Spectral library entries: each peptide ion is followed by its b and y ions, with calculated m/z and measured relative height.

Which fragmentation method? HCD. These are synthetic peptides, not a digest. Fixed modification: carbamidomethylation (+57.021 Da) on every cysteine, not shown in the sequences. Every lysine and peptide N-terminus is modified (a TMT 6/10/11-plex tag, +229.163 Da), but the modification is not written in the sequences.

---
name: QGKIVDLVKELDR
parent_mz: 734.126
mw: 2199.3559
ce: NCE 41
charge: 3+
ms2:
  175.119: 1.000  # y1
  290.146: 0.050  # y2
  358.229: 0.200  # b1
  386.758: 0.100  # b3++
  403.230: 0.160  # y3
  415.250: 0.050  # b2
  443.300: 0.110  # b4++
  445.269: 0.020  # y5++
  492.834: 0.080  # b5++
  494.803: 0.020  # y6++
  532.273: 0.040  # y4
  550.347: 0.460  # b6++
  551.345: 0.410  # y7++
  606.889: 0.080  # b7++
  608.859: 0.020  # y8++
  656.424: 0.060  # b8++
  658.393: 0.010  # y9++
  714.935: 0.020  # y10++
  772.508: 0.090  # b3
  885.592: 0.080  # b4
  889.530: 0.040  # y5
  899.574: 0.060  # b10++
  922.074: 0.080  # y12++
  956.116: 0.020  # b11++
  984.661: 0.030  # b5
  988.599: 0.030  # y6
  1013.629: 0.250  # b12++
  1099.688: 0.170  # b6
  1101.683: 0.170  # y7
  1212.772: 0.020  # b7
  1216.710: 0.050  # y8
  1315.778: 0.040  # y9
  1428.862: 0.010  # y10

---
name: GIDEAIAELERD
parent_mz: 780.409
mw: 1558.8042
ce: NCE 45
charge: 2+
ms2:
  134.045: 0.020  # y1
  287.192: 0.450  # b1
  290.146: 0.320  # y2
  400.276: 0.140  # b2
  419.188: 0.060  # y3
  515.303: 0.630  # b3
  532.273: 0.230  # y4
  644.345: 0.710  # b4
  661.315: 0.040  # y5
  715.382: 1.000  # b5
  732.352: 0.070  # y6
  828.466: 0.300  # b6
  845.436: 0.040  # y7
  899.504: 0.180  # b7
  916.473: 0.120  # y8
  1028.546: 0.130  # b8
  1045.516: 0.200  # y9
  1160.543: 0.040  # y10
  1270.673: 0.030  # b10
  1273.627: 0.010  # y11

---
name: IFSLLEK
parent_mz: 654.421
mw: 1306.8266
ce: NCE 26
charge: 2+
ms2:
  343.254: 0.940  # b1
  376.276: 0.510  # y1
  490.323: 0.360  # b2
  505.318: 0.350  # y2
  577.355: 0.280  # b3
  618.402: 0.480  # y3
  690.439: 0.380  # b4
  731.486: 0.230  # y4
  803.523: 0.260  # b5
  818.518: 0.430  # y5
  932.565: 0.420  # b6
  965.587: 1.000  # y6

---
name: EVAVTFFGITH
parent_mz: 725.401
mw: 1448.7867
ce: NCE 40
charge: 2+
ms2:
  156.077: 1.000  # y1
  257.124: 0.500  # y2
  359.213: 0.230  # b1
  370.208: 0.020  # y3
  427.230: 0.060  # y4
  458.281: 0.290  # b2
  529.318: 0.600  # b3
  628.387: 0.530  # b4
  729.434: 0.510  # b5
  876.503: 0.250  # b6
  1023.571: 0.150  # b7
  1080.593: 0.250  # b8
  1193.677: 0.020  # b9

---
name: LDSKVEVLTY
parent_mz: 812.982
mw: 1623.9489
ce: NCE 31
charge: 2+
ms2:
  182.081: 0.010  # y1
  283.129: 0.060  # y2
  343.254: 0.060  # b1
  458.281: 0.170  # b2
  501.323: 0.090  # b5++
  545.313: 0.020  # b3
  565.845: 0.690  # b6++
  615.379: 0.830  # b7++
  671.921: 1.000  # b8++
  722.445: 0.520  # b9++
  902.571: 0.020  # b4
  1001.640: 0.020  # b5
  1080.650: 0.010  # y7
  1130.682: 0.060  # b6
  1167.682: 0.090  # y8
  1229.751: 0.040  # b7
  1282.709: 0.040  # y9
  1342.835: 0.030  # b8

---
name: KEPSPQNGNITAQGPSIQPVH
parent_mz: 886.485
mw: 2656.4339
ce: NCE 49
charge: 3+
ms2:
  156.077: 1.000  # y1
  255.145: 0.120  # y2
  294.218: 0.030  # b1++
  352.198: 0.120  # y3
  358.739: 0.140  # b2++
  407.265: 0.050  # b3++
  450.781: 0.190  # b4++
  499.308: 0.020  # b5++
  563.337: 0.110  # b6++
  587.428: 0.160  # b1
  620.359: 0.100  # b7++
  648.869: 0.110  # b8++
  705.891: 0.180  # b9++
  716.471: 0.140  # b2
  762.433: 0.030  # b10++
  813.523: 0.020  # b3
  900.555: 0.050  # b4
  1125.667: 0.010  # b6
  1410.774: 0.010  # b9

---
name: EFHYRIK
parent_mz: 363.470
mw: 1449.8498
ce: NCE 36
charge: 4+
ms2:
  245.184: 0.045  # y2++
  315.866: 0.161  # y5+++
  321.506: 0.027  # b5+++
  322.174: 0.027  # b3++
  323.234: 0.080  # y3++
  359.213: 1.000  # b1
  376.276: 0.447  # y1
  404.766: 0.893  # y4++
  473.295: 0.295  # y5++
  489.360: 0.196  # y2
  506.281: 0.428  # b2
  546.829: 0.071  # y6++
  643.340: 0.071  # b3

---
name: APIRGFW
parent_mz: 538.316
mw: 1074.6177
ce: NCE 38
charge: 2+
ms2:
  205.097: 0.620  # y1
  301.207: 1.000  # b1
  334.226: 0.680  # b4++
  352.166: 0.180  # y2
  362.737: 0.180  # b5++
  388.216: 0.040  # y6++
  398.260: 0.110  # b2
  436.271: 0.180  # b6++
  511.344: 0.430  # b3
  565.288: 0.060  # y4
  678.372: 0.040  # y5
  775.425: 0.870  # y6

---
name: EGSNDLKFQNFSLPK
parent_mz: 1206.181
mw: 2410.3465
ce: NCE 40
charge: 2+
ms2:
  359.213: 0.100  # b1
  376.276: 0.230  # y1
  416.234: 0.040  # b2
  473.328: 1.000  # y2
  503.266: 0.050  # b3
  586.413: 0.070  # y3
  601.843: 0.060  # b7++
  617.309: 0.060  # b4
  673.445: 0.060  # y4
  675.377: 0.030  # b8++
  732.336: 0.470  # b5
  739.406: 0.030  # b9++
  796.428: 0.150  # b10++
  820.513: 0.040  # y5
  840.516: 0.020  # y10++
  845.420: 0.120  # b6
  869.962: 0.050  # b11++
  913.478: 0.060  # b12++
  934.556: 0.030  # y6
  1062.615: 0.020  # y7
  1202.678: 0.150  # b7
  1209.683: 0.040  # y8
  1349.747: 0.040  # b8
  1477.805: 0.040  # b9
  1591.848: 0.040  # b10